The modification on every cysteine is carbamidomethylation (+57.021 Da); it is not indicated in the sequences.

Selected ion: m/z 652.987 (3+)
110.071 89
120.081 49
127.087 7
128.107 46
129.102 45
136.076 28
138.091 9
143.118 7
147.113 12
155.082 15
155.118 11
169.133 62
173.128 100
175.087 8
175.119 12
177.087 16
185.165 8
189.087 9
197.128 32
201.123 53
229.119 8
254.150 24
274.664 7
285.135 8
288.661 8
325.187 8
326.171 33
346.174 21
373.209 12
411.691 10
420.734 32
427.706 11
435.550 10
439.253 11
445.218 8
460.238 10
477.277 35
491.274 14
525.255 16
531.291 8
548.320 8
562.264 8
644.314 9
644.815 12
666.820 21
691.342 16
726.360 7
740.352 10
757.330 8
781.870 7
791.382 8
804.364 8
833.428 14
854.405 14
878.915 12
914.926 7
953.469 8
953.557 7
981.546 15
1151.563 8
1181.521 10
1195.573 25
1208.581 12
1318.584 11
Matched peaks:
110.071	imm(H)
120.081	imm(F)
136.076	imm(Y)
173.128	a2
177.087	y2
201.123	b2
326.171	int PVE
439.253	int PVEL
562.264	y5
691.342	int PVELHD
804.364	y7
878.915	y15²⁺
1181.521	y10
1318.584	y11
Hits:
1. VTPVELHDYVQNHFTSA, likely, 70%
2. other, long shot, 30%

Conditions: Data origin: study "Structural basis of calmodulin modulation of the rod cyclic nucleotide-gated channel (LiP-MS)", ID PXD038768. Biological source: Bos taurus. Sample details: material: rod outer segment membranes. Enzymatic digestion was performed using trypsin. Fragmentation: HCD; instrument: Orbitrap Exploris 480.